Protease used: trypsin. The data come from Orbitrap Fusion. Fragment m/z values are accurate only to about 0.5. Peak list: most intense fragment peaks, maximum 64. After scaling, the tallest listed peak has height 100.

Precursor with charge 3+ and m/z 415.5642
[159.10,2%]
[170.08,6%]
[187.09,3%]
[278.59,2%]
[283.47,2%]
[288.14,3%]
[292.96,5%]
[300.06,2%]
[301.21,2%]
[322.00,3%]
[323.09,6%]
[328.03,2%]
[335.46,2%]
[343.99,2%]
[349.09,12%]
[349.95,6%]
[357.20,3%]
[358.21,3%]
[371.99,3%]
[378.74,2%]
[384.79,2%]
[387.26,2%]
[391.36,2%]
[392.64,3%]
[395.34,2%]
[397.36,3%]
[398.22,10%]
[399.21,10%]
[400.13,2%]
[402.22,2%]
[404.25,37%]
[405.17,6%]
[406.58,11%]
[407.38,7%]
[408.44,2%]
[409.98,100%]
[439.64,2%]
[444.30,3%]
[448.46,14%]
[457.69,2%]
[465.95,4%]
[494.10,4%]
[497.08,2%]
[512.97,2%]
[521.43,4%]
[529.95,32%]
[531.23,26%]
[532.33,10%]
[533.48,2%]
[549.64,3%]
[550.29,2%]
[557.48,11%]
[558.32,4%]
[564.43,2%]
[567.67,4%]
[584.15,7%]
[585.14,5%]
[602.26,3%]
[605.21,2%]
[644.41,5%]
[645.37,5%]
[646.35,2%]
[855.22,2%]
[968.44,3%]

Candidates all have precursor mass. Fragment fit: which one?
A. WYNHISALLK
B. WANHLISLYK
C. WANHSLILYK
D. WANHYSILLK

Choose A, WYNHISALLK.

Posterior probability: 99%
Interpreted peaks: 529.95: y9++ | 531.23: y5+ | 448.46: y8++ | 349.09: b5-NH3++ or b5-H2O++ | 532.33: y5+ iso1 | 584.15: b4-NH3+ | 644.41: y6+ | 322.00: a2+ | 444.30: y4+ | 391.36: y7++